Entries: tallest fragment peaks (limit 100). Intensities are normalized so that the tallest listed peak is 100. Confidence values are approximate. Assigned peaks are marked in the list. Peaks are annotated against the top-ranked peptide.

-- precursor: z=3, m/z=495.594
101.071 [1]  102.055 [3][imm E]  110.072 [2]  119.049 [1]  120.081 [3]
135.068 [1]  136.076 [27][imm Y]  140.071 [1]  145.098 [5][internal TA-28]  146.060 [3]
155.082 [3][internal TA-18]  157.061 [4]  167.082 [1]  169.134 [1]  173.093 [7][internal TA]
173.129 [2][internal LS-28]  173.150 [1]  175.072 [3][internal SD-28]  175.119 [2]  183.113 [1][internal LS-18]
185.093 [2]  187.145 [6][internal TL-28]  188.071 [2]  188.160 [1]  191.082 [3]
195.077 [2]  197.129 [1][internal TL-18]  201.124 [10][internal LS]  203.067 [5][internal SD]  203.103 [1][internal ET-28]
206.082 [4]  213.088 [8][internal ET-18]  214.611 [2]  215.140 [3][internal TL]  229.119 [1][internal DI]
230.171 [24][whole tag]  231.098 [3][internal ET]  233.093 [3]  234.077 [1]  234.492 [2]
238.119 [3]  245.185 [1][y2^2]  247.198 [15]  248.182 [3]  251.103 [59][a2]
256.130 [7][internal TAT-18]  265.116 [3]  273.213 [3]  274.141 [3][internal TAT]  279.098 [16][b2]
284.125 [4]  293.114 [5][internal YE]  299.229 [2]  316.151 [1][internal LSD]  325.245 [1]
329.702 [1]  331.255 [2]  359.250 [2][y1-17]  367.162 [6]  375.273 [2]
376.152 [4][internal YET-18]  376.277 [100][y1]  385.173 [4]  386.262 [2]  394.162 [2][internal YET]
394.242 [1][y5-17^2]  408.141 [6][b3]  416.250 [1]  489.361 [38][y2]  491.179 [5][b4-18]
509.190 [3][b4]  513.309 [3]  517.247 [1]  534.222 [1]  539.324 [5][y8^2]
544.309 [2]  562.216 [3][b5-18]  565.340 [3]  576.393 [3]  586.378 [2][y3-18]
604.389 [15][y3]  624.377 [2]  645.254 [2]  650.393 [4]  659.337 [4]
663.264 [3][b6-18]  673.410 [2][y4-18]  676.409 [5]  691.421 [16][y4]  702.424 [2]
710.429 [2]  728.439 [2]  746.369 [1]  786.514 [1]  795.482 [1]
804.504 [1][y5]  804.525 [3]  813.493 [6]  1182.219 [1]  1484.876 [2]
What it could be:
#1 DYETATLSDIK(+229.16) [99%]
Calculated monoisotopic mass: 1483.7609 Da
Bonds covered: 8 of 10
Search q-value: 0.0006
Neutral mass: 1483.760 Da
Stretches of unproven order: D1-Y2, A5-T6

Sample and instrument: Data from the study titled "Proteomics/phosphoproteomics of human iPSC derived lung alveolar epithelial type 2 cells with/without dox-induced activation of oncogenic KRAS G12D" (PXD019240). Organism of origin: Homo sapiens. The sample: strain: iPSC line with NKX2-1 GFP and SFTPC tdTomato reporters; material: iPSC-derived alveolar epithelial type 2 cells; genotype: doxycycline-inducible KRAS G12D in AAVS1; extract: whole proteome; tmt mix: doxycycline vs vehicle. Enzyme used for proteolysis: trypsin. Acquisition was done on Q Exactive HF-X. Fragments with a clear isotope pattern were recalculated as singly charged ions.